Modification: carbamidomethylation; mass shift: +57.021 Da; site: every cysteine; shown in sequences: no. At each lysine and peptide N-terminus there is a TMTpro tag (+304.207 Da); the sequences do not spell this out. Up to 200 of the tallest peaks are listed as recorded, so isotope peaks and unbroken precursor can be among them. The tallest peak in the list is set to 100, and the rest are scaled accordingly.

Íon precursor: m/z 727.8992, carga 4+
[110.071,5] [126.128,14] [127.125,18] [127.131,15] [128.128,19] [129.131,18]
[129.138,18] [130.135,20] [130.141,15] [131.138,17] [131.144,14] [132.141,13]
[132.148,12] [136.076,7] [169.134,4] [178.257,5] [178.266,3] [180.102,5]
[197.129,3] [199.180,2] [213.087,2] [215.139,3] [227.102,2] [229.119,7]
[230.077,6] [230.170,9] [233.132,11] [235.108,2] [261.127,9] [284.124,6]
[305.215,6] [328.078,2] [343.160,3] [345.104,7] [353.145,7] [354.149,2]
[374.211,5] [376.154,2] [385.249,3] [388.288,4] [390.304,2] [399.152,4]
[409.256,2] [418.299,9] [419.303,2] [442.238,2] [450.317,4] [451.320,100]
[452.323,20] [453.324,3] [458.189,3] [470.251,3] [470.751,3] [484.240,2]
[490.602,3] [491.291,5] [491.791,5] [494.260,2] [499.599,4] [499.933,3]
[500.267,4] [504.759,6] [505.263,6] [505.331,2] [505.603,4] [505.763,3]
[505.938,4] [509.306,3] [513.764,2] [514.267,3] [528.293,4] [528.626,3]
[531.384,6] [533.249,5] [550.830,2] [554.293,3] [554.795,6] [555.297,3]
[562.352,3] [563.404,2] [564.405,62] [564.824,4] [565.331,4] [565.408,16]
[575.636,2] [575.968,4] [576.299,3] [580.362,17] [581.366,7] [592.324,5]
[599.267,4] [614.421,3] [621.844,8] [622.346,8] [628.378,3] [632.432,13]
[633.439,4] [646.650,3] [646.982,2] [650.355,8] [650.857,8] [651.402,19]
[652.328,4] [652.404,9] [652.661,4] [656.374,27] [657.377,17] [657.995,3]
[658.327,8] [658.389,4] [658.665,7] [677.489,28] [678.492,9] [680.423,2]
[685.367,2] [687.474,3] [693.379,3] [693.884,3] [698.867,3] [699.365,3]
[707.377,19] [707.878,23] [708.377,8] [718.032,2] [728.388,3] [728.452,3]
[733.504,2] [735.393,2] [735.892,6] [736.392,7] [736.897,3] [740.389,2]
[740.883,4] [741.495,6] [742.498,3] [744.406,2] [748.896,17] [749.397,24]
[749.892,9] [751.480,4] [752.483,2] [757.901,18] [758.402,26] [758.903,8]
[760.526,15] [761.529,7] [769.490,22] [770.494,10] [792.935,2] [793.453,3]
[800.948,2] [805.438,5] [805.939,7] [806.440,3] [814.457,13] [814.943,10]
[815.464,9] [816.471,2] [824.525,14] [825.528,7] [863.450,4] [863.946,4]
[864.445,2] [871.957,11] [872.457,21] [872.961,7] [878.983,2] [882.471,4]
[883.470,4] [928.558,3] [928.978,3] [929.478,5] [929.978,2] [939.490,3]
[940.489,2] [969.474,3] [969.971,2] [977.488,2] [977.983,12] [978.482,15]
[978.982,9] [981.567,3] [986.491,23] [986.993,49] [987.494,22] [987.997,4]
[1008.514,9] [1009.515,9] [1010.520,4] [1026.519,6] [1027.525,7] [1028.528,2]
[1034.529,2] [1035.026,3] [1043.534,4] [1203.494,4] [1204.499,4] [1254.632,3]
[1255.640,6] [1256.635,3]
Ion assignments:
mz,ion
451.320,y(1) +K
564.405,y(2) +I
677.489,y(3) +L
824.525,y(4) +M[+15.9949]
805.438,y(11)++
418.299,b(1) +I
531.384,b(2) +I
632.432,b(3) +T
769.490,b(4) +H
385.249,b(4)++
981.567,b(6) +PN[+0.9840]
491.291,b(6)++
564.824,b(7)++ +F
621.844,b(8)++ +N
650.355,b(9)++ +G
707.377,b(10)++ +N
757.901,b(11)++ +T
871.957,b(13)++ +LD
928.978,b(14)++ +N
986.491,b(15)++ +D
760.526,y(4)-CH4SO
882.471,y(13)-NH3++
614.421,b(3)-H2O
751.480,b(4)-H2O
698.867,b(10)-NH3++
748.896,b(11)-H2O++
863.450,b(13)-NH3++
977.488,b(15)-H2O++
977.983,b(15)-NH3++
1034.529,b(16)-NH3++
390.304,a(1)
741.495,a(4)
197.129,internal-IT-H2O
213.087,internal-PN[+0.9840]
215.139,internal-IT
229.119,internal-LD
230.077,internal-DN
233.132,internal-IM[+15.9949]-CO
261.127,internal-IM[+15.9949]
343.160,internal-LDN
345.104,internal-DND
374.211,internal-IM[+15.9949]L
376.154,internal-DIM[+15.9949]
458.189,internal-LDND
110.071,imm(H)
305.215,whole tag
126.128,tag reporter
127.125,tag reporter
127.131,tag reporter
128.128,tag reporter
129.131,tag reporter
129.138,tag reporter
130.135,tag reporter
130.141,tag reporter
131.138,tag reporter
131.144,tag reporter
132.141,tag reporter
132.148,tag reporter
419.303,b(1) 13C
452.323,y(1) 13C
453.324,y(1) 13C2
491.791,b(6)++ 13C
565.331,b(7)++ 13C
565.408,y(2) 13C
622.346,b(8)++ 13C
633.439,b(3) 13C
650.857,b(9)++ 13C
678.492,y(3) 13C
699.365,b(10)-NH3++ 13C
707.878,b(10)++ 13C
708.377,b(10)++ 13C2
742.498,a(4) 13C
749.397,b(11)-H2O++ 13C
749.892,b(11)-H2O++ 13C2
752.483,b(4)-H2O 13C
758.402,b(11)++ 13C
758.903,b(11)++ 13C2
761.529,y(4)-CH4SO 13C
770.494,b(4) 13C
805.939,y(11)++ 13C
806.440,y(11)++ 13C2
825.528,y(4) 13C
863.946,b(13)-NH3++ 13C
864.445,b(13)-NH3++ 13C2
872.457,b(13)++ 13C
872.961,b(13)++ 13C2
929.478,b(14)++ 13C
929.978,b(14)++ 13C2
978.482,b(15)-NH3++ 13C
978.982,b(15)-NH3++ 13C2
986.993,b(15)++ 13C
987.494,b(15)++ 13C2
987.997,b(15)++ 13C3
1035.026,b(16)-NH3++ 13C
Call: IITHPN[+0.9840]FNGNTLDNDIM[+15.9949]LIK [strong, 95%]
Theoretical neutral mass: 2907.5661 Da | Intensity explained: 69% | Backbone bonds with an ion: 17 of 19 | From protein: Trypsin (P00761) | Residues: 78-97 | Measured neutral mass: 2907.568 Da

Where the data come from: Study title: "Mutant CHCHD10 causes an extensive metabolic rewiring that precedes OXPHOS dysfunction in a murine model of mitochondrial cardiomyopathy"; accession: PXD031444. Species of origin: Mus musculus. Recorded for this sample: material: heart. Proteolysis was carried out with trypsin. Measured on Orbitrap Fusion Lumos (HCD).